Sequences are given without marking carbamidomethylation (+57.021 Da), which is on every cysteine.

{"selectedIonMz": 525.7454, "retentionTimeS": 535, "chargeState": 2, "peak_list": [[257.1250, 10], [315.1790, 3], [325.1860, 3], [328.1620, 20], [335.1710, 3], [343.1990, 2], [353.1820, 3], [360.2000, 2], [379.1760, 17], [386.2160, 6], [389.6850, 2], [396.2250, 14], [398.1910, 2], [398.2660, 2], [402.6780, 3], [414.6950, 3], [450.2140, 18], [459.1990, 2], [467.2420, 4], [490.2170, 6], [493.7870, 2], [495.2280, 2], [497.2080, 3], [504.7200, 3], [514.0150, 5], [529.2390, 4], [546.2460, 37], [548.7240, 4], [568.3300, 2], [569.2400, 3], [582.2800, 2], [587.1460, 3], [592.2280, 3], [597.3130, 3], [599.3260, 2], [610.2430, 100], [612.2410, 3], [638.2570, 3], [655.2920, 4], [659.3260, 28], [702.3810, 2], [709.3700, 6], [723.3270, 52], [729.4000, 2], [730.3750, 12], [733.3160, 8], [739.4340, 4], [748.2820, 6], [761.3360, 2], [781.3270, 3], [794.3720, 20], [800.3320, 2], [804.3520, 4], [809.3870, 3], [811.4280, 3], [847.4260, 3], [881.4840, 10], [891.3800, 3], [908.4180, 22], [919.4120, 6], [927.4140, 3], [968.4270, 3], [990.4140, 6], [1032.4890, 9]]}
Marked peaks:
379.1760,y3 +GM[Oxidation]R
450.2140,y4 +A
610.2430,y5 +C
723.3270,y6 +L
794.3720,y7 +A
908.4180,y8 +N
257.1250,b3 +AAN
328.1620,b4 +A
315.1790,y3-CH4SO
386.2160,y4-CH4SO
546.2460,y5-CH4SO
659.3260,y6-CH4SO
891.3800,y8-NH3
655.2920,b7-NH3
459.1990,int NALC
Proposed peptide: AANALCAGM[Oxidation]R
ID confidence: 0.99
Elemental formula: C40H71N15O14S2
Precursor mass error: +1.5 ppm
Cleavages seen: 6 of 9
Species: Homo sapiens
Neutral mass: 1049.476 Da
Order taken from the database: G8-R10

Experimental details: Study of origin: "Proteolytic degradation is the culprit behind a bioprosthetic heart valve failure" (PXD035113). In terms of species, the sample is from Homo sapiens. Protease used: trypsin. Acquisition was done on maXis.